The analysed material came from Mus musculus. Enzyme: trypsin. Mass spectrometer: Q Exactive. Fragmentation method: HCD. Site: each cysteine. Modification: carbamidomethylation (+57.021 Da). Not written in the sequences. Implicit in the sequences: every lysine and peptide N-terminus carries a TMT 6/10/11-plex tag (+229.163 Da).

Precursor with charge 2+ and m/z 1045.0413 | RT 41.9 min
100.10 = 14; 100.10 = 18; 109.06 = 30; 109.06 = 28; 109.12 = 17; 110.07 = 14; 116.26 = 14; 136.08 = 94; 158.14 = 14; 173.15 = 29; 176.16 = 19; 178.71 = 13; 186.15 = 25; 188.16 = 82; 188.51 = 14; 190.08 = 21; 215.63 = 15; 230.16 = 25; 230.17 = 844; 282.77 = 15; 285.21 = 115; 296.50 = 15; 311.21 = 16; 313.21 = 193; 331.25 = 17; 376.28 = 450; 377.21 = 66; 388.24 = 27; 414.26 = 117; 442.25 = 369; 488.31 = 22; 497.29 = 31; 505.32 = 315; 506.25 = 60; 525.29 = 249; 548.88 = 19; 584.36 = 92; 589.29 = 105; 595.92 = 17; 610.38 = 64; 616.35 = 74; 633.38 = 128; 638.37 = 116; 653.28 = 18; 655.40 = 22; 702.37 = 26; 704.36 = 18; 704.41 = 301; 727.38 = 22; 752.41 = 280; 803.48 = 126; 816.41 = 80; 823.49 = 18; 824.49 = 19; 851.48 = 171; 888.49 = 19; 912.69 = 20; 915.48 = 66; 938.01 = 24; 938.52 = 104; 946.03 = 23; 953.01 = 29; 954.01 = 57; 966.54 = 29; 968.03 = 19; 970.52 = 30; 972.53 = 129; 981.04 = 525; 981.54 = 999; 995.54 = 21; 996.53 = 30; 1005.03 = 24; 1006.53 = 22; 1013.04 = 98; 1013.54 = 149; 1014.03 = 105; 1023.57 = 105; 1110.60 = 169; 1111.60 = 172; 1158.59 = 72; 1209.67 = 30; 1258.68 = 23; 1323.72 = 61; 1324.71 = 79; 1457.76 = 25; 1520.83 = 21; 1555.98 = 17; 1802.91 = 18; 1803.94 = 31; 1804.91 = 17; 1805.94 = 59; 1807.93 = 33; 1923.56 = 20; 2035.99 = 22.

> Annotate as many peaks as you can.
136.08 is immonium Y | 230.17 is tag ion | 376.28 is y1 | 377.21 is b1 | 442.25 is b2-CH4SO | 505.32 is y2 | 506.25 is b2 | 589.29 is b3-CH4SO | 616.35 is y3-NH3 | 633.38 is y3 | 653.28 is b3 | 702.37 is b4-CH4SO | 704.41 is y4 | 803.48 is y5 | 816.41 is b5-CH4SO | 915.48 is b6-CH4SO | 966.54 is y6 | 1013.04 is prec-CH4SO^2 | 1013.54 is prec-CH4SO^2 13C | 1023.57 is y7 | 1110.60 is y8 | 1111.60 is y8 13C | 1209.67 is y9 | 1323.72 is y10

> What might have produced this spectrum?
M(+15.99)EM(+15.99)INVSGYVAQEK
Est. probability: 99%

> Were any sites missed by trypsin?
Count: 0.

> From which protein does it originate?
Lon protease homolog, mitochondrial (Lonp1, Q8CGK3), residues 642 to 655.

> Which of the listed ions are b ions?
b1, b2 and b3.

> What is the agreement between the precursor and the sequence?
Taking 1045.0391 as the calculated m/z, the error equals +2.1 ppm.